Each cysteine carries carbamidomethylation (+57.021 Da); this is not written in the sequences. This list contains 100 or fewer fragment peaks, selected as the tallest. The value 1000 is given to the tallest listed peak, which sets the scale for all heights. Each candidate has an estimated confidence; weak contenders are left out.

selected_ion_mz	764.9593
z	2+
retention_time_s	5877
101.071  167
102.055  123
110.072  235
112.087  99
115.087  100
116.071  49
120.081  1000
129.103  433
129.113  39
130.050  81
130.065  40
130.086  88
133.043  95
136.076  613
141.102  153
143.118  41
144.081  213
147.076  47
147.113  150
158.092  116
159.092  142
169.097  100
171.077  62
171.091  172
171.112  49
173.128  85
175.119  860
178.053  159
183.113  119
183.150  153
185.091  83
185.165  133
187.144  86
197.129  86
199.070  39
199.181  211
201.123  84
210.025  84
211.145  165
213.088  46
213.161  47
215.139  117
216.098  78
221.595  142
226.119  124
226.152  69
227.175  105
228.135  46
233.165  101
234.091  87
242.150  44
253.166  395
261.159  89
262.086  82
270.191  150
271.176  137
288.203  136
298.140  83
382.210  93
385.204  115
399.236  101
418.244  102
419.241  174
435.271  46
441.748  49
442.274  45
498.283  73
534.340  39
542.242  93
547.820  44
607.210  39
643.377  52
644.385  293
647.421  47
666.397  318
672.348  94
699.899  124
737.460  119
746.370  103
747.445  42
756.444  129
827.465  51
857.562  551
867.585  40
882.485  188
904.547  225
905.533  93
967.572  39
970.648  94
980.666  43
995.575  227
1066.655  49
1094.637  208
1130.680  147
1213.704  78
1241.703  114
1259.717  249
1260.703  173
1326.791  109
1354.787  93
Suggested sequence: LRECLPLIVFLR
Confidence in the match: high
Chemical formula: C71H121N19O16S
Precursor mass error: +5.3 ppm
Bond coverage: 10 of 11
Stretches of unproven order: L1-R2
Annotation: immonium E = 102.055, immonium R-NH3 = 112.087, immonium F = 120.081, immonium R = 129.113, immonium C(cam) = 133.043, y1-NH3 = 158.092, y1 = 175.119, int LP-CO = 183.150, int IV-CO = 185.165, int LI-CO = 199.181, int LP = 211.145, int IV = 213.161, int LI = 227.175, int FL-CO = 233.165, b2-NH3 = 253.166, int FL = 261.159, b2 = 270.191, y2-NH3 = 271.176, y2 = 288.203, b3-NH3 = 382.210, b6²⁺ = 385.204, b3 = 399.236, y3-NH3 = 418.244, y3 = 435.271, b7²⁺ = 441.748, b8²⁺ = 498.283, y4 = 534.340, b4-NH3 = 542.242, b9²⁺ = 547.820, y5 = 647.421, b5 = 672.348, y11-NH3²⁺ = 699.899, precursor-NH3²⁺ = 756.444, y7 = 857.562, b7 = 882.485, a8 = 967.572, y8 = 970.648, b8 = 995.575, b9 = 1094.637, y9 = 1130.680, a10 = 1213.704, b10 = 1241.703, y10 = 1259.717, a11 = 1326.791, b11 = 1354.787

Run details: Origin (species): Homo sapiens. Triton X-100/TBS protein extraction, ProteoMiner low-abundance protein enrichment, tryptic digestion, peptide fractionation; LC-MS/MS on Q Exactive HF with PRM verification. Sample conditions: material: colon tissue; method: LC-MS/MS, Q Exactive HF. The digest was prepared with trypsin. Fragmentation | HCD.